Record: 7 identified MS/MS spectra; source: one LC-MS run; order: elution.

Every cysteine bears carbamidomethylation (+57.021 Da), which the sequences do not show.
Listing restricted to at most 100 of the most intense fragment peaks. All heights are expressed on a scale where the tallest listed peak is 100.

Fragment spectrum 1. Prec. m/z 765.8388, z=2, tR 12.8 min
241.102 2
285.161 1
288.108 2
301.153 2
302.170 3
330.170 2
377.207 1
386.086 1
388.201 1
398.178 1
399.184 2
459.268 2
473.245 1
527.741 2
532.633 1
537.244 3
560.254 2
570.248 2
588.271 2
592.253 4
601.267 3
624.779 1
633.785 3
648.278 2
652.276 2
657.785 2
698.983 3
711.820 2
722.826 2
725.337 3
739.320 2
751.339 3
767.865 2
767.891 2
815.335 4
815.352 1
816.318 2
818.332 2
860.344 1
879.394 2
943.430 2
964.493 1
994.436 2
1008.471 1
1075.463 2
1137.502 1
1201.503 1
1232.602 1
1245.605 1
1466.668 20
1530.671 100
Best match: DLTEEFAHYDYK (confidence 0.90)
Calculated mass: 1529.6674 Da
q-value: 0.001
Neutral mass: 1529.663 Da
Ions assigned: 588.271 y4, 725.337 y5 +H, 1201.503 y9, 601.267 y9²⁺, 330.170 b3 +DLT, 943.430 b8, 527.741 y8-H2O²⁺, 592.253 y9-H2O²⁺, 570.248 b5-H2O, 302.170 a3

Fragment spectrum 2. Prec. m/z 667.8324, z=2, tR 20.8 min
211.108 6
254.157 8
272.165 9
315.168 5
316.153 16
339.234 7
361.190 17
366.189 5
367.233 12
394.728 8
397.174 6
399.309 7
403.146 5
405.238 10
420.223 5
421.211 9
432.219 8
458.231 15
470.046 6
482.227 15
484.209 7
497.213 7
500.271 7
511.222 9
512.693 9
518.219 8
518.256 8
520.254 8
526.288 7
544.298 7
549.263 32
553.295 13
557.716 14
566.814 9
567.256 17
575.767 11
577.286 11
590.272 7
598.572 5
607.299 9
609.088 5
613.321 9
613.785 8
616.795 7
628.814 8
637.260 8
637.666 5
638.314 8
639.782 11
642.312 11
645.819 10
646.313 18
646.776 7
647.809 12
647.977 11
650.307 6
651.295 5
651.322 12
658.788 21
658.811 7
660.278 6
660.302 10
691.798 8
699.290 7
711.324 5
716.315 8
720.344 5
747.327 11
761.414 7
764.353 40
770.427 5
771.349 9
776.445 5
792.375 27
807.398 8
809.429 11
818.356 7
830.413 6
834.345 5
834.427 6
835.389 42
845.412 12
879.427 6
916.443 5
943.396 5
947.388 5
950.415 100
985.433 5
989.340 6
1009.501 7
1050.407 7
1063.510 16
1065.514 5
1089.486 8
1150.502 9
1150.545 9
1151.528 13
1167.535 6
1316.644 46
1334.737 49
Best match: ALSIDANTESASR (confidence 0.99)
Calculated mass: 1333.6474 Da
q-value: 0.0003
Neutral mass: 1333.650 Da
Ions assigned: 420.223 y4, 549.263 y5 +E, 650.307 y6 +T, 764.353 y7 +N, 835.389 y8 +A, 950.415 y9 +D, 1063.510 y10 +I, 1150.545 y11 +S, 575.767 y11²⁺, 272.165 b3 +ALS, 500.271 b5 +ID, 747.327 y7-NH3, 818.356 y8-NH3, 567.256 y11-NH3²⁺, 367.233 b4-H2O, 553.295 b6-H2O, 985.433 b10-NH3, 316.153 int SID

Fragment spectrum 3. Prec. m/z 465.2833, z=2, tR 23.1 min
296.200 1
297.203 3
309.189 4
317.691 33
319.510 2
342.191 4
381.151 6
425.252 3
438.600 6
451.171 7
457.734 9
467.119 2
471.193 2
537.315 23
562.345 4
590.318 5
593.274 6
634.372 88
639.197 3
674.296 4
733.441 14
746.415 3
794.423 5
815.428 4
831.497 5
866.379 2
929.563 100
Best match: VPVPPAPPR (confidence 0.90)
Calculated mass: 928.5494 Da
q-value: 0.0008
Neutral mass: 928.552 Da
Ions assigned: 537.315 y5, 634.372 y6 +P, 317.691 y6²⁺, 733.441 y7 +V, 296.200 b3 +VPV, 929.563 prec

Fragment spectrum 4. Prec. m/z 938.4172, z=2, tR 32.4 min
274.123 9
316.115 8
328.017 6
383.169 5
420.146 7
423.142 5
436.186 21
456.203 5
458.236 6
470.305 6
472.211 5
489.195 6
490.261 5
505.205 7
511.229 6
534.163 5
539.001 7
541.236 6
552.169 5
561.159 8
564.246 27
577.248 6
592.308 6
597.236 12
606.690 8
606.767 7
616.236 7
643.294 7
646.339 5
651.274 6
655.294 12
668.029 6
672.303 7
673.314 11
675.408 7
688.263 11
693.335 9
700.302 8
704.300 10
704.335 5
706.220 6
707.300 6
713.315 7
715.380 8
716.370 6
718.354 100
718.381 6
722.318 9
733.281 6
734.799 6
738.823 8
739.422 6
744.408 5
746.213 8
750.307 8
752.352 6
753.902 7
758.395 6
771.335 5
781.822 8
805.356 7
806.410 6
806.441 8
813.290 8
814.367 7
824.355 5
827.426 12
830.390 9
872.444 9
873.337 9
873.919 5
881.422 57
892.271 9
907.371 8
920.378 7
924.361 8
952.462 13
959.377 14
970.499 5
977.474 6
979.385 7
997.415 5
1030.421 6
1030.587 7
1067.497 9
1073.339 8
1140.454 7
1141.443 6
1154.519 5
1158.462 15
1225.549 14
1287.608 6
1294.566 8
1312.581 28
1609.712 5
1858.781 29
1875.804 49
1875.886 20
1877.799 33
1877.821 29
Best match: SYNAQSASDAYPMDISR (confidence 0.99)
Calculated mass: 1874.8105 Da
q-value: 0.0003
Neutral mass: 1874.820 Da
Ions assigned: 490.261 y4, 718.354 y6 +PM, 881.422 y7 +Y, 952.462 y8 +A, 1067.497 y9 +D, 1154.519 y10 +S, 1225.549 y11 +A, 1312.581 y12 +S, 436.186 b4, 564.246 b5 +Q, 651.274 b6 +S, 722.318 b7 +A, 924.361 b9 +SD, 1158.462 b11 +AY, 1294.566 y12-H2O, 704.300 b7-H2O, 1140.454 b11-H2O, 1141.443 b11-NH3

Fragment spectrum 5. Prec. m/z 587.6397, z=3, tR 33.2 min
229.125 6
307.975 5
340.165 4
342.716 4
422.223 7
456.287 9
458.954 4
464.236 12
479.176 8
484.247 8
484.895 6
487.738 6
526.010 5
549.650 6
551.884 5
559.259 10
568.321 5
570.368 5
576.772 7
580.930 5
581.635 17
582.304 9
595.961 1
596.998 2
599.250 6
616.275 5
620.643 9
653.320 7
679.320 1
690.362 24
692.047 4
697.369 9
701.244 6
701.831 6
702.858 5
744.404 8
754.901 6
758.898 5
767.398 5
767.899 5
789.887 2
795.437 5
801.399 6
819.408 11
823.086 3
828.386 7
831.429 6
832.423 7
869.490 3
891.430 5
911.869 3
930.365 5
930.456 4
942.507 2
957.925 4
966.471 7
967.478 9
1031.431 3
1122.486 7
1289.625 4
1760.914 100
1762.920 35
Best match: VEKVPGGQFEDSEVLK (confidence 0.90)
Calculated mass: 1759.8992 Da
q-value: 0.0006
Neutral mass: 1759.897 Da
Ions assigned: 690.362 y6, 819.408 y7 +E, 966.471 y8 +F, 653.320 y12²⁺, 702.858 y13²⁺ +V, 831.429 y15²⁺ +EK, 456.287 b4, 795.437 b8, 942.507 b9 +F, 701.831 b13²⁺, 801.399 y7-H2O, 581.635 prec-H2O³⁺, 1760.914 prec, 340.165 int PGGQ, 479.176 int FEDS, 616.275 int PGGQFE

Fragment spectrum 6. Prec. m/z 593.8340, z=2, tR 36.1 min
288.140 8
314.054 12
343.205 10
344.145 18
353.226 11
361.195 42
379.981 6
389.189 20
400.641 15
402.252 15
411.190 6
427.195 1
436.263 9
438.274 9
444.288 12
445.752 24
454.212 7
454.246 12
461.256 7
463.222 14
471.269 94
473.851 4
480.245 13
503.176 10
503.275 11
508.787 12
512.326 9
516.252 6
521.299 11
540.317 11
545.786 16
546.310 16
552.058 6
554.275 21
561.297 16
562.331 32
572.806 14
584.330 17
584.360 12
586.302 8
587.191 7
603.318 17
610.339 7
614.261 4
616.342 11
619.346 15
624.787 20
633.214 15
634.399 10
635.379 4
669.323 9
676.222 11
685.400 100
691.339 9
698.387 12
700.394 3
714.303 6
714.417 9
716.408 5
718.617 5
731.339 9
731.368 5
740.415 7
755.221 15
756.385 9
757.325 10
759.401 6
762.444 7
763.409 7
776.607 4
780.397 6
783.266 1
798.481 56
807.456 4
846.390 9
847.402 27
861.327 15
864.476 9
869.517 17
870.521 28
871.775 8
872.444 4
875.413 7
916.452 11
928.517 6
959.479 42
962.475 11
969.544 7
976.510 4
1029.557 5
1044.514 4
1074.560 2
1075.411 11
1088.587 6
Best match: LGM(ox)ALTIPQAR (confidence 0.99)
Calculated mass: 1185.6540 Da
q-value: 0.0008
Neutral mass: 1185.653 Da
Ions assigned: 471.269 y4, 584.360 y5 +I, 685.400 y6 +T, 343.205 y6²⁺, 798.481 y7 +L, 869.517 y8 +A, 508.787 y9²⁺ +M(ox), 389.189 b4, 603.318 b6 +LT, 716.408 b7 +I, 454.246 y4-NH3, 438.274 b5-CH4SO, 698.387 b7-H2O, 361.195 a4

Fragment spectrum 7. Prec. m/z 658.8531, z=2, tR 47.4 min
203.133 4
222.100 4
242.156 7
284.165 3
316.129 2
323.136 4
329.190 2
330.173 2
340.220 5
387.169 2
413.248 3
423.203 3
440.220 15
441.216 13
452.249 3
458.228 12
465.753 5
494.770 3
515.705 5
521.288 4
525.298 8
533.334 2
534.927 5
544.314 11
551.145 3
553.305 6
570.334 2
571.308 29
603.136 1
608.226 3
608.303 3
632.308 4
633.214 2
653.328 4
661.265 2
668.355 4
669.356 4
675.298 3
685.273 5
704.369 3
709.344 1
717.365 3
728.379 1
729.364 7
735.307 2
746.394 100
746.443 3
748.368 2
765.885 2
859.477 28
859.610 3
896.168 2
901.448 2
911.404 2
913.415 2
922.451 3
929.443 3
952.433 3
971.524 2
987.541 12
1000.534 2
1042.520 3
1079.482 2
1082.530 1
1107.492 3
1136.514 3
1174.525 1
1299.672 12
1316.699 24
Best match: ESLQLPQGFAAR (confidence 0.90)
Calculated mass: 1315.6884 Da
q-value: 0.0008
Neutral mass: 1315.692 Da
Ions assigned: 521.288 y5, 746.394 y7 +PQ, 859.477 y8 +L, 987.541 y9 +Q, 458.228 b4, 571.308 b5 +L, 668.355 b6 +P, 632.308 y6-NH3, 729.364 y7-NH3, 440.220 b4-H2O, 553.305 b5-H2O, 1316.699 prec

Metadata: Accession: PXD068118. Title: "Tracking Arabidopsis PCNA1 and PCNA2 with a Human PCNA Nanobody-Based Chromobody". The sample originates from Arabidopsis thaliana. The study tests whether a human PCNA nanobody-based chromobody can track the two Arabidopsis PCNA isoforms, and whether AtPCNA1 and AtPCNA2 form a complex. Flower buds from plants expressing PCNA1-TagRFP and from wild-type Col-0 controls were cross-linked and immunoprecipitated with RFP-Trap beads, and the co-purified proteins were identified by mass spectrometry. Conditions of this sample: material: flower buds; genotype: pPCNA1-PCNA1-TagRFP expressing; treatment: pull-down with RFP-Trap; extract: formaldehyde cross-linked RFP-Trap immunoprecipitate. Digestion: trypsin. Acquired on timsTOF Pro 2.